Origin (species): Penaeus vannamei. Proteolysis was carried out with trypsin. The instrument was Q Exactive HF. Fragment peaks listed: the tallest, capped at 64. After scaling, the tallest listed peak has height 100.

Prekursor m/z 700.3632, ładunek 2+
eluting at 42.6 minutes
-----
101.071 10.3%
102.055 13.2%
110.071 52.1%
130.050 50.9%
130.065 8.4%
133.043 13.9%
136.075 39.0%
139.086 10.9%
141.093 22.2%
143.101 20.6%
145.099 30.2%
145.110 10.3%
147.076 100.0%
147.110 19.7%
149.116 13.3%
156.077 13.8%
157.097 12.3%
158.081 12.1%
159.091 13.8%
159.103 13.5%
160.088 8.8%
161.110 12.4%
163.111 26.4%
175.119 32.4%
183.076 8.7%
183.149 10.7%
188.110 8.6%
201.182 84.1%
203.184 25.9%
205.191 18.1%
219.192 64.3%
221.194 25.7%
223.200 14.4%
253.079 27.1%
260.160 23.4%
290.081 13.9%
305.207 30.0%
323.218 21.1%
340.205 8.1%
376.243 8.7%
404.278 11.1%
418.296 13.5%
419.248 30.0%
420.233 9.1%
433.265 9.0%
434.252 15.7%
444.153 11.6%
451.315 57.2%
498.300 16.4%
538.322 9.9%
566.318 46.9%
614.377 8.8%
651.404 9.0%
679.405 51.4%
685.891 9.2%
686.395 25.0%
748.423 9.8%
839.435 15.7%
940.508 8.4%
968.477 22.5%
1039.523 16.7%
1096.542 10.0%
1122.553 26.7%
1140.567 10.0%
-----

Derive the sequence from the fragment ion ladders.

A neutral mass of 1398.712 Da follows from the precursor at m/z 700.3632 with charge 2+.

b ions in order from the N-terminus, measured from a proton (1.007):
b1 419.248: +418.241 = N with the terminal +304.21
b2 566.318: +147.070 = F
b3 679.405: +113.087 = L/I
b4 839.435: +160.030 = C(+57.02)
b5 968.477: +129.042 = E
b6 1039.523: +71.046 = A
b7 1140.567: +101.044 = T
Gap between the last b ion and the whole peptide (MH+, less water): 241.14 = possibly L/I + Q (order not shown)

Sequence with mass gaps: (itraq8)-NFLC(cam)EAT<gap 241.14>. I and L are not distinguished.

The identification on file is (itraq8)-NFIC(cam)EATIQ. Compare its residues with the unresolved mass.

Gap 241.14 -> IQ (241.143)
Calculated mass 1398.712 Da; observed 1398.712 Da.

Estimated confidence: almost certain
Matched peaks:
mz,ion
101.071,Q immonium
102.055,E immonium
130.050,y(1)-NH3
133.043,C(cam) immonium
147.076,y(1)
260.160,y(2)
419.248,b(1)
538.322,a(2)
566.318,b(2)
651.404,a(3)
679.405,b(3)
839.435,b(4)
968.477,b(5)
1039.523,b(6)
1122.553,b(7)-H2O
1140.567,b(7)